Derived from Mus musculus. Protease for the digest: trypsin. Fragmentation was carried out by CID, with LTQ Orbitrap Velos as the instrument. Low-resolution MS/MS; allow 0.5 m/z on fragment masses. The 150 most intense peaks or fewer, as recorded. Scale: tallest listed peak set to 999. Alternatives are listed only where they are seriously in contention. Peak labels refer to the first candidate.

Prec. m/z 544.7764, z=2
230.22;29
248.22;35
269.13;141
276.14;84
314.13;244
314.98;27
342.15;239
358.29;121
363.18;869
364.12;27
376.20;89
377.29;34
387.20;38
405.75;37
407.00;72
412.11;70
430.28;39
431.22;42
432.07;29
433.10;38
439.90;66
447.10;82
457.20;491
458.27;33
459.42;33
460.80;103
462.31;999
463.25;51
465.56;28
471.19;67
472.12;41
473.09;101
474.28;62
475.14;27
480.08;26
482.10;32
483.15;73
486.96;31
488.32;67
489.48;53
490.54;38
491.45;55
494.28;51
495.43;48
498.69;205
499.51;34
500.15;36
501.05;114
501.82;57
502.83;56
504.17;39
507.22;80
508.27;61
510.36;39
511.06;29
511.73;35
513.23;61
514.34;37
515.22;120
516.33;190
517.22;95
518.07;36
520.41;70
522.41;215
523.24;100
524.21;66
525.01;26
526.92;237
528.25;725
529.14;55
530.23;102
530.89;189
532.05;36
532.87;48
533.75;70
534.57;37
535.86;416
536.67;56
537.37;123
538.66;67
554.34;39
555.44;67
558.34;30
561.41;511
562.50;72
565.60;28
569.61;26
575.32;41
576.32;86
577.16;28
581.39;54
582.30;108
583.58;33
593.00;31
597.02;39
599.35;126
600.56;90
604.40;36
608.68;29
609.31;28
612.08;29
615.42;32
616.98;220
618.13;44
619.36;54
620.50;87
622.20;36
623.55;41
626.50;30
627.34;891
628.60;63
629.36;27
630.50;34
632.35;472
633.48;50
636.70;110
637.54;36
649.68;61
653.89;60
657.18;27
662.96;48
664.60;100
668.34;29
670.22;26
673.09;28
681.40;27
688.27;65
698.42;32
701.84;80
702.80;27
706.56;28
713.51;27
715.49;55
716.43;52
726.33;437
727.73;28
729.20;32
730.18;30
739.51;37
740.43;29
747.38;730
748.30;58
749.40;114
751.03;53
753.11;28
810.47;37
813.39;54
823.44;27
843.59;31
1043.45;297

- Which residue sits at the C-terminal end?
  R (arginine).

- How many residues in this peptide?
  The peptide has 9 residues.

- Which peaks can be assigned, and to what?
  y2 (276.14), y3 (363.18), y4 (462.31), y5 (561.41), y6 (632.35), y7 (747.38), b2 (342.15), b3 (457.20), b4 (528.25), b5 (627.34), b6 (726.33), b7 (813.39), b5-H2O (609.31), a2 (314.13), p-H2O++ (535.86), y3 isotope (364.12), b3 isotope (458.27), y4 isotope (463.25), b4 isotope (529.14), y5 isotope (562.50), y6 isotope (633.48), y7 isotope (748.30)

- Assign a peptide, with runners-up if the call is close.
  C[Nethylmaleimide]LDAVVSTR
Certainty: very high, 99%

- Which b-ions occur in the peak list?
  b2, b3, b4, b5, b6 and b7.

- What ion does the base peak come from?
  m/z: 462.31 | Ion: y4 | Description: the last 4 residues (VSTR), charge 1+